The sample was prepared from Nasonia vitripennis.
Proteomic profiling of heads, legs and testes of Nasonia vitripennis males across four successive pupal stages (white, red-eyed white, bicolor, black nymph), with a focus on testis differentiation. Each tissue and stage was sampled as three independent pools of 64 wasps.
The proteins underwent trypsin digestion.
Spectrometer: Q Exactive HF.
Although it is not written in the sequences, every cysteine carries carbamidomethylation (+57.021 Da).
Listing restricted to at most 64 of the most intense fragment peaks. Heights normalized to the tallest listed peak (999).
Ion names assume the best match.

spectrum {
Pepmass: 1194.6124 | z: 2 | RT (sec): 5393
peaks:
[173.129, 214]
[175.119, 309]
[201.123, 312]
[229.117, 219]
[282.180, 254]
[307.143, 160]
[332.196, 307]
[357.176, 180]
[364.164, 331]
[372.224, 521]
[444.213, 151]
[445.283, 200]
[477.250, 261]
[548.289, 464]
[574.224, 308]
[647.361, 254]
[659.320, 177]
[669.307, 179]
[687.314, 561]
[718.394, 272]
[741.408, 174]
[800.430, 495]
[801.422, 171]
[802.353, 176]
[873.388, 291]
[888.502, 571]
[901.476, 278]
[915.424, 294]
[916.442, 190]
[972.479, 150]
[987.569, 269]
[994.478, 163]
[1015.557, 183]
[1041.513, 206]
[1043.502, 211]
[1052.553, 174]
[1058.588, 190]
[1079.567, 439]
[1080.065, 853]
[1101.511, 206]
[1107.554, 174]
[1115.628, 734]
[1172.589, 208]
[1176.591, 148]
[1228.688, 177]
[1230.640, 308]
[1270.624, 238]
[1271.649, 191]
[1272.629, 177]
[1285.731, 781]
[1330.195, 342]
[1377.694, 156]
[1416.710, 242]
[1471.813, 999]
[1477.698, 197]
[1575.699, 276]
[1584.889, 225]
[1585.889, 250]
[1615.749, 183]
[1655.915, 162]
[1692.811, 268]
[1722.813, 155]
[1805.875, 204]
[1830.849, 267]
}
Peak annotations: {"175.119": "y1", "800.430": "y8", "901.476": "y9", "1230.640": "y12", "1416.710": "y13", "201.123": "b2", "173.129": "a2"}
Sequence: TVELWTELWSEITPGTEAGIR (0.90)
Modifications: none
Formula: C108H166N26O35
Calculated mass: 2387.2009 Da
Mass error: +3.9 ppm
Order taken from the database: T1-V2, E3-L8, S10-I12, P14-I20